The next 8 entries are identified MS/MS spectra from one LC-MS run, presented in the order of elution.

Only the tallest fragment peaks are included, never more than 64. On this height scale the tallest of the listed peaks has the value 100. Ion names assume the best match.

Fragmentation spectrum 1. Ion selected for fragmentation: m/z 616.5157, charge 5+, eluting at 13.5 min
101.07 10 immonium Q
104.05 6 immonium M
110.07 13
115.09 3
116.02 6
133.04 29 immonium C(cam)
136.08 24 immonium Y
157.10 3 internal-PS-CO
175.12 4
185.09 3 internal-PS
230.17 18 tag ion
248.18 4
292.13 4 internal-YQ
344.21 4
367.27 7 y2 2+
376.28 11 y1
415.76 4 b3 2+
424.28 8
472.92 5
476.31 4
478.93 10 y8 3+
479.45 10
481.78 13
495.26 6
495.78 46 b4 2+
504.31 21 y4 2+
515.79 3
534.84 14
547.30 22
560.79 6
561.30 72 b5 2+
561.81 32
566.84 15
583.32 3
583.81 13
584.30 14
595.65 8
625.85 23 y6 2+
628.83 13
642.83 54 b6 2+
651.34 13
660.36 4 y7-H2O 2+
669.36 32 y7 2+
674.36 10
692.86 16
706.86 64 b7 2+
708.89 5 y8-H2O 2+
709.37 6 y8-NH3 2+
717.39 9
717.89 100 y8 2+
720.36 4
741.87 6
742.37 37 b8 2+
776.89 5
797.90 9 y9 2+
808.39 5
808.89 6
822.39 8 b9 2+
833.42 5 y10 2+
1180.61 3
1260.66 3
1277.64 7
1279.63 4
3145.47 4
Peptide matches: {"(tmt)-K(tmt)ENC(cam)MYQAC(cam)PSQDC(cam)NK(tmt)K(tmt) isolated at M+1": "near certain, 99%"}
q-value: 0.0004
Taxon: Gallus gallus

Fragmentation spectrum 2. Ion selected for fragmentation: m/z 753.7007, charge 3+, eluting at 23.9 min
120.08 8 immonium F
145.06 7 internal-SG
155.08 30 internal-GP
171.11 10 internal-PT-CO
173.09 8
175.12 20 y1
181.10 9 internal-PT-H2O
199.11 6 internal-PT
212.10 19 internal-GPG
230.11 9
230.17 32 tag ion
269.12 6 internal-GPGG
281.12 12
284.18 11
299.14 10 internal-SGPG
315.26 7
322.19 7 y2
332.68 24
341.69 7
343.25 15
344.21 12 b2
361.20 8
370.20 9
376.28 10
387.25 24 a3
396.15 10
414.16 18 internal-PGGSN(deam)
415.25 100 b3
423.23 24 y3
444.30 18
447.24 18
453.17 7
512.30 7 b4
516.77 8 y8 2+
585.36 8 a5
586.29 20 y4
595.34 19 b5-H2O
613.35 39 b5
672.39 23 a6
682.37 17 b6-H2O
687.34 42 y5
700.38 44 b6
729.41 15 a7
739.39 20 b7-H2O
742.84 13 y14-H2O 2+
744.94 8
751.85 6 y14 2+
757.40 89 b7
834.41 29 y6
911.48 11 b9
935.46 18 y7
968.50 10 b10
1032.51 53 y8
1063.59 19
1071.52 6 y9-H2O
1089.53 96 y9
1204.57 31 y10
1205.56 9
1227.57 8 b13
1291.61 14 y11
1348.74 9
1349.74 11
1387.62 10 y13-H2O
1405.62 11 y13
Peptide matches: {"(tmt)-GGAPTSGPGGSN(deam)GPTFTYTFR": "near certain, 99%"}
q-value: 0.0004
Taxon: Gallus gallus

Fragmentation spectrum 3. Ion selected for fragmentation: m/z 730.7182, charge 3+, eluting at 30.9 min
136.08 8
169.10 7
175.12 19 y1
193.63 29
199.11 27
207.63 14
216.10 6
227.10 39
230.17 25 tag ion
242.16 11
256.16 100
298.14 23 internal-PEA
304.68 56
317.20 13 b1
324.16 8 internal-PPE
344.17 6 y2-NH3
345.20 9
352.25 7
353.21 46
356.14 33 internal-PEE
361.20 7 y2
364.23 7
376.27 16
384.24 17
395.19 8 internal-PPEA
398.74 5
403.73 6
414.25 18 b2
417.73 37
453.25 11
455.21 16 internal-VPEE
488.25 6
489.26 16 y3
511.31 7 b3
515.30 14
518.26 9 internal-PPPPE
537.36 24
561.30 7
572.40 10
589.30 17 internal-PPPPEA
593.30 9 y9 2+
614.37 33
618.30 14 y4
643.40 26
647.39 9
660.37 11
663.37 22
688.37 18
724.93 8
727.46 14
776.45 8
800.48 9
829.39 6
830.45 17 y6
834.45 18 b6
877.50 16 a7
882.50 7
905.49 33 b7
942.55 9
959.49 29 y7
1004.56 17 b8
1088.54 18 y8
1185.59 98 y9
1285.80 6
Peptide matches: {"(tmt)-SPPPPEAVPEEVLEQWR isolated at M+1": "near certain, 99%"}
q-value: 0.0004

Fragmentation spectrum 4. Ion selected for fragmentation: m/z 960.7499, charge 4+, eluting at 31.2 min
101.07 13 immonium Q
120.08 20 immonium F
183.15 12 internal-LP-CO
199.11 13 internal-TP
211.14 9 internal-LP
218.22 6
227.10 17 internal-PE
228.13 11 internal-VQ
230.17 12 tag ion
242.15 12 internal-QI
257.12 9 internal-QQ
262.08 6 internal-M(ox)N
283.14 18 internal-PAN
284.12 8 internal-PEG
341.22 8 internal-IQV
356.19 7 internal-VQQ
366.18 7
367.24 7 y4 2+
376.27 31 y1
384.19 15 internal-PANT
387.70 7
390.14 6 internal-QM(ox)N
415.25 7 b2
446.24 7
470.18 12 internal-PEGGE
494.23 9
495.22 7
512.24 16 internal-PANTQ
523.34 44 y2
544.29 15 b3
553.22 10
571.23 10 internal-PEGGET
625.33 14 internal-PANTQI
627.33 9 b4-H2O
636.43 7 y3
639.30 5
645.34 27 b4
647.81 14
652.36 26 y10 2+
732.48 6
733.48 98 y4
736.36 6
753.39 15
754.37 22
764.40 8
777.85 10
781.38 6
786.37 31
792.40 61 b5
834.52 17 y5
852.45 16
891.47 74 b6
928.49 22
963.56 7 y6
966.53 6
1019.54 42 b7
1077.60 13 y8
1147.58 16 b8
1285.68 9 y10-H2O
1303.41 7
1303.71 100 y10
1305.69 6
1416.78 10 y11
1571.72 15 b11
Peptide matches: {"(tmt)-NAETFVQQM(ox)NYPANTQIQVLPEGGETPIFK(tmt) isolated at M+1": "near certain, 98%"}
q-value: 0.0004
Taxon: Gallus gallus

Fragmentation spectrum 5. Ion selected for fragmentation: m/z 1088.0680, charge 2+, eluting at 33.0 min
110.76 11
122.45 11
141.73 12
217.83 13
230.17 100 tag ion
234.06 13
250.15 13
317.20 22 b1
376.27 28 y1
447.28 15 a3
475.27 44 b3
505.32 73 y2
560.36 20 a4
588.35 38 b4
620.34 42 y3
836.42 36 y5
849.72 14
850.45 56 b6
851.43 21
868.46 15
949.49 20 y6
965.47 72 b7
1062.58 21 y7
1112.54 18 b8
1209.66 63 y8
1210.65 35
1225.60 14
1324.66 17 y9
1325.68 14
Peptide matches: {"(tmt)-SGTIFDN(deam)FLITDDEK(tmt) isolated at M+1": "very likely, 90%"}

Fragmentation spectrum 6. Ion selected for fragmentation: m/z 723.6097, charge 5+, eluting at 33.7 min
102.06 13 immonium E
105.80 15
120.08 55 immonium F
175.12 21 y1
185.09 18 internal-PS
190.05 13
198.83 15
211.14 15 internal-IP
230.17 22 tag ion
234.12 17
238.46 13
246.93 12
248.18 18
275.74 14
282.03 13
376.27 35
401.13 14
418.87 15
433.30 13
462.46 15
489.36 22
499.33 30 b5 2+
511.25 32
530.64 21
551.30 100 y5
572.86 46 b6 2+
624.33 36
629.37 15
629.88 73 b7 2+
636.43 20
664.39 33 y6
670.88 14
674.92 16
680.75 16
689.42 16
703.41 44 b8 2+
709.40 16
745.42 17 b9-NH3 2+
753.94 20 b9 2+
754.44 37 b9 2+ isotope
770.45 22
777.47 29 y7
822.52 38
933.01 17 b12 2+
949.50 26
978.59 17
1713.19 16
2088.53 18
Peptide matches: {"(tmt)-EK(tmt)PALFNFTTQELSSNPSLASILIPAHAR isolated at M+3": "very likely, 90%"}
Taxon: Gallus gallus

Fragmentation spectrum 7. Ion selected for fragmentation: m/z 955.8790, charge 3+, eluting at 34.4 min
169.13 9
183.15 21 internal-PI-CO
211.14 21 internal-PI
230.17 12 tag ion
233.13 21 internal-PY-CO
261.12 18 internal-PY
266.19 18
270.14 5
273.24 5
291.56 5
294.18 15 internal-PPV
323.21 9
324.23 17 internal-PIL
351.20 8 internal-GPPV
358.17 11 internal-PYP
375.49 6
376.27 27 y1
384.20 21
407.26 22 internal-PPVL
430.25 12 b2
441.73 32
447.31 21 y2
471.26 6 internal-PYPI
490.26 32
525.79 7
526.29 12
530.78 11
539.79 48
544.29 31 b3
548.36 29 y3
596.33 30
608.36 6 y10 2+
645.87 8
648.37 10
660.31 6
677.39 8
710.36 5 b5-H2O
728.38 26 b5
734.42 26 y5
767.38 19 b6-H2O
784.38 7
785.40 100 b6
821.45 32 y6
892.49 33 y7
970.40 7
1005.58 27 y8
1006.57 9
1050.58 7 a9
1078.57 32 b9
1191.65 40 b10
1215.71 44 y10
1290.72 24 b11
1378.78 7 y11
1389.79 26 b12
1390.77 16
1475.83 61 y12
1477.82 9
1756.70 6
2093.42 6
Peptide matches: {"(tmt)-AENPSGPPVLVVPYPILASGETAK(tmt) isolated at M+1": "near certain, 99%"}
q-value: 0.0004
Taxon: Gallus gallus

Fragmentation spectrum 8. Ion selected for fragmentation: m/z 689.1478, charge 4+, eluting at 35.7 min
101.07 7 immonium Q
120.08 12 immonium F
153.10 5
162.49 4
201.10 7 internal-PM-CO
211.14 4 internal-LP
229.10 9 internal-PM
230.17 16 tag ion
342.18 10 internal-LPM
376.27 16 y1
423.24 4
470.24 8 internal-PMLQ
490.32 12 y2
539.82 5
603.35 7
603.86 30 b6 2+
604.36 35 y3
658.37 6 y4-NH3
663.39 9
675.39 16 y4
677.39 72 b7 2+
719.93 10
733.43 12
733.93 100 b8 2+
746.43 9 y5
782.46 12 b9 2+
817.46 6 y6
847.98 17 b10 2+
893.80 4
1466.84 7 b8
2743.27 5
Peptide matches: {"(tmt)-K(tmt)ITFEEFLPMLQAAANNK(tmt) isolated at M+1": "near certain, 99%"}
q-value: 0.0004

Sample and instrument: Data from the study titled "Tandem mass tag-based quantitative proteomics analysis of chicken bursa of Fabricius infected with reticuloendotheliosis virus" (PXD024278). Species: Gallus gallus. Conditions of this sample: strain: specific-pathogen-free chicken; material: bursa of Fabricius; fraction: 5. Digest: trypsin. Mass spectrometer Q Exactive Plus, fragmentation HCD.